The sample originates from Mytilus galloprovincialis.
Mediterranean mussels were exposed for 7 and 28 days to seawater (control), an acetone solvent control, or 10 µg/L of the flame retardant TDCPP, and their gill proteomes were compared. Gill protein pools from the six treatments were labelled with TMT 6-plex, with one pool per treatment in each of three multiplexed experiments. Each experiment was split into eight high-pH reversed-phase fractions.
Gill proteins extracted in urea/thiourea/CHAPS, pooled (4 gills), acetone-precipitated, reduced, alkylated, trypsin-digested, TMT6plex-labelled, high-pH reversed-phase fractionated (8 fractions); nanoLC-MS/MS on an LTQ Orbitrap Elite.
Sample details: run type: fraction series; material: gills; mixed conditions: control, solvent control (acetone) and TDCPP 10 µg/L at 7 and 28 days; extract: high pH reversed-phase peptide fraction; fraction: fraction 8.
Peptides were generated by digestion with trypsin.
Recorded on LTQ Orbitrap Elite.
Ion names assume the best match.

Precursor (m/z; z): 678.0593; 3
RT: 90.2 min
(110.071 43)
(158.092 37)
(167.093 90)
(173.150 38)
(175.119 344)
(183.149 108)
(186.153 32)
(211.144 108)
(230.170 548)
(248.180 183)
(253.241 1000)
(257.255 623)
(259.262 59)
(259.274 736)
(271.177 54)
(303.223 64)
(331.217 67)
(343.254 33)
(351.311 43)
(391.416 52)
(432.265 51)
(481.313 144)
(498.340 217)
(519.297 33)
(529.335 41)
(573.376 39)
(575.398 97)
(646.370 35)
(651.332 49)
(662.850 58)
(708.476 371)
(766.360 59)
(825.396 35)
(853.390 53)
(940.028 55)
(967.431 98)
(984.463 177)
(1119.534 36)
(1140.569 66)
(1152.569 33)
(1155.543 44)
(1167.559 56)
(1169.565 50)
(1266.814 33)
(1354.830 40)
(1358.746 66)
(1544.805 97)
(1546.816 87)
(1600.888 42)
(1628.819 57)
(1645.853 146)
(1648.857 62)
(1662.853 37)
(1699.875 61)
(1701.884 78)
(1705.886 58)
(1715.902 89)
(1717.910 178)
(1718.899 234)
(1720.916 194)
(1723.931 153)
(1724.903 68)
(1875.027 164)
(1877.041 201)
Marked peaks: 175.119 = y1, 498.340 = y4, 708.476 = y6, 1266.814 = y9, 1600.888 = y12, 331.217 = b1, 432.265 = b2, 519.297 = b3, 766.360 = b5, 853.390 = b6, 967.431 = b7, 662.850 = b8^2+, 158.092 = y1-NH3, 271.177 = y2-NH3, 481.313 = y4-NH3, 303.223 = a1, 825.396 = a6, 646.370 = internal SSNK(tmt), 230.170 = whole tag
Rank 1: (tmt)-TTSC(cam)SSNK(tmt)PLPIIR
Conf.: 99%
Bond coverage: 9 of 13